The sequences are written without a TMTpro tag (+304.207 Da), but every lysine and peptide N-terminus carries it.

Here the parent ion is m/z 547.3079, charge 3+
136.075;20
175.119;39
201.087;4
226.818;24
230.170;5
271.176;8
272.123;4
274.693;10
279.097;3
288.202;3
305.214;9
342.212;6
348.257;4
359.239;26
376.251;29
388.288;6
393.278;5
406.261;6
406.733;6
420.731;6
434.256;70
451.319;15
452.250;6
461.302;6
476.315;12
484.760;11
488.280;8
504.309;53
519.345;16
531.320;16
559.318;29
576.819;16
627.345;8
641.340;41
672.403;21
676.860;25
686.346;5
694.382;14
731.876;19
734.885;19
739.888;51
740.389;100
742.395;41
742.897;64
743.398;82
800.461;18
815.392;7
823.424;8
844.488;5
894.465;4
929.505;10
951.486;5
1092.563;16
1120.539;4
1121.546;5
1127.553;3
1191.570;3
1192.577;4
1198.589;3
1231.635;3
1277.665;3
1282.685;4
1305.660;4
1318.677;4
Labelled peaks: 175.119 y1, 288.202 y2, 359.239 y3, 488.280 y4, 559.318 y5, 672.403 y6, 800.461 y7, 929.505 y8, 1092.563 y9, 420.731 b4²⁺, 484.760 b5²⁺, 576.819 b7²⁺, 641.340 b8²⁺, 676.860 b9²⁺, 271.176 y2-NH3, 342.212 y3-NH3, 1231.635 y10-NH3, 531.320 b2-NH3, 694.382 b3-NH3, 823.424 b4-NH3, 951.486 b5-NH3, 272.123 internal AEA, 136.075 Y immonium, 305.214 whole tag
Interpretation: SRYEQLAEAIR 0.99
Monoisotopic mass: 1638.9014 Da; Share of listed intensity explained: 34%; Cleavages seen: 9 of 10; Measured neutral mass: 1638.902 Da; Stretches of unproven order: S1-R2

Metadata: Proteins were proteolysed with trypsin. Instrument: Orbitrap Fusion Lumos.